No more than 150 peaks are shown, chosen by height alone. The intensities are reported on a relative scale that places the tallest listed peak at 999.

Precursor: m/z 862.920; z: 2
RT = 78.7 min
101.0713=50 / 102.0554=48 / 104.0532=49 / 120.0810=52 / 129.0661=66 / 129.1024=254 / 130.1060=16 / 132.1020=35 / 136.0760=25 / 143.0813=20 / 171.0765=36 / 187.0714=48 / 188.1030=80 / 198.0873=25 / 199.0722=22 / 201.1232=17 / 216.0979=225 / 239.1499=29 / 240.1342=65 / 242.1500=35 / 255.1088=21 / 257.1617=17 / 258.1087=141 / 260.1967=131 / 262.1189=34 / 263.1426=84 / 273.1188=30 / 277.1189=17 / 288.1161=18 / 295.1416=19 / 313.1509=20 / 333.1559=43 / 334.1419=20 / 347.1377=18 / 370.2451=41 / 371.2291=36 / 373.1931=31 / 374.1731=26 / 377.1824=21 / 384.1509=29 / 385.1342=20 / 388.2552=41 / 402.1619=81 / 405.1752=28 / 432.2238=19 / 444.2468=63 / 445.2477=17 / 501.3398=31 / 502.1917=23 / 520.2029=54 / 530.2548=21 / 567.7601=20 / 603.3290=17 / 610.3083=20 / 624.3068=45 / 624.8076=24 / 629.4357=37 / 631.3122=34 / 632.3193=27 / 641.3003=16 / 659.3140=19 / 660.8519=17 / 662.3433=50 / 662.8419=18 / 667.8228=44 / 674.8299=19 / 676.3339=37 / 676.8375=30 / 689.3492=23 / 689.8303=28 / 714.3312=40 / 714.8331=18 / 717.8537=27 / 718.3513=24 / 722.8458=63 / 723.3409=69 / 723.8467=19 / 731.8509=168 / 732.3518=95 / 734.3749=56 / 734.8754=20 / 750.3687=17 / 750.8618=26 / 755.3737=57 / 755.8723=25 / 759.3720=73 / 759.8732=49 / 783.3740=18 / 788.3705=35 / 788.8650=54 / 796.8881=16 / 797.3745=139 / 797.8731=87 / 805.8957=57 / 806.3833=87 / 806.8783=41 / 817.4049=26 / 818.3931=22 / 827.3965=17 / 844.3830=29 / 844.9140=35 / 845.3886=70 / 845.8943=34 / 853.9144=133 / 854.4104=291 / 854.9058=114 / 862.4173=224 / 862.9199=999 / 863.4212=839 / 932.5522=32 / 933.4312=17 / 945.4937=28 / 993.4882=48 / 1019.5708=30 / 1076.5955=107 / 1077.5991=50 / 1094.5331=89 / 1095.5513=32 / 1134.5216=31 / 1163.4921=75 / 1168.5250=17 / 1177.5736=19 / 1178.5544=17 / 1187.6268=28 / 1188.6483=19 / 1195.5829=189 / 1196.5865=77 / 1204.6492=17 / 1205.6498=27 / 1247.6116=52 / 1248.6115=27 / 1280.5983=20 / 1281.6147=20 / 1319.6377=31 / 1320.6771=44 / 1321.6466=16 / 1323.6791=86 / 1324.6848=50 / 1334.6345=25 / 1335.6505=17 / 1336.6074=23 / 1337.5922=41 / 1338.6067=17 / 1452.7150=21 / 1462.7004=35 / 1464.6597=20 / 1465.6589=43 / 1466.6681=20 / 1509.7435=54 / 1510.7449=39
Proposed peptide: NTGEKTTMRDLSQML
Confidence: 0.99
Modifications: none | Calculated monoisotopic mass: 1723.8233 Da | Explained intensity: 63% | Bond coverage: 12 of 14 | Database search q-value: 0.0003 | Neutral mass: 1723.825 Da | Peptide ends: one end was not made by the enzyme | Order not shown by the fragments: M8-D10
Explained peaks:
mz,ion
101.0713,Imm-Q
102.0554,Imm-E
104.0532,Imm-M
132.1020,y1
187.0714,int. GE
188.1030,a2
198.0873,b2-H2O
199.0722,b2-NH3
201.1232,int. LS
216.0979,b2
255.1088,b3-H2O
263.1426,y2
273.1188,b3
334.1419,int. TTM
347.1377,int. SQM
373.1931,y3-H2O
374.1731,y3-NH3
384.1509,b4-H2O
385.1342,b4-NH3
402.1619,b4
530.2548,b5
567.7601,b10²⁺
624.3068,b11²⁺
624.8076,b11²⁺ isotope
631.3122,b6
632.3193,b6 isotope
659.3140,b12-NH3²⁺
662.3433,y11²⁺
662.8419,y11²⁺ isotope
667.8228,b12²⁺
717.8537,y12-H2O²⁺
718.3513,y12-H2O²⁺ isotope
722.8458,b13-H2O²⁺
723.3409,b13-NH3²⁺
723.8467,b13-NH3²⁺ isotope
731.8509,b13²⁺
732.3518,b13²⁺ isotope
755.3737,y13²⁺
755.8723,y13²⁺ isotope
788.3705,b14-H2O²⁺
788.8650,b14-NH3²⁺
796.8881,y14-H2O²⁺
797.3745,b14²⁺
797.8731,b14²⁺ isotope
805.8957,y14²⁺
845.3886,b8-H2O
853.9144,p-H2O²⁺
854.4104,p-NH3²⁺
854.9058,p-NH3²⁺ isotope
862.9199,p²⁺
863.4212,p²⁺ isotope
993.4882,y8
1094.5331,y9
1134.5216,b10
1177.5736,y10-H2O
1178.5544,y10-NH3
1195.5829,y10
1196.5865,y10 isotope
1247.6116,b11
1248.6115,b11 isotope
1323.6791,y11
1324.6848,y11 isotope
1334.6345,b12
1452.7150,y12
1462.7004,b13
1509.7435,y13
1510.7449,y13 isotope

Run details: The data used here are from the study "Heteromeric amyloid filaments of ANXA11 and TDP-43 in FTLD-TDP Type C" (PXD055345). Sample organism: Homo sapiens. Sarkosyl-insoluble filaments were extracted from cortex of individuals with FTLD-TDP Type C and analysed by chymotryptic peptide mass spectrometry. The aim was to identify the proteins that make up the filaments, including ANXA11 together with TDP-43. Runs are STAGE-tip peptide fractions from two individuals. Sample conditions: material: prefrontal cortex, sarkosyl-insoluble filament extract; clinical group: FTLD-TDP type C; extract: sarkosyl-insoluble, chymotrypsin digest; fraction: 3. The peptides come from proteins digested with chymotrypsin. Run on Q Exactive Plus, fragmented with HCD.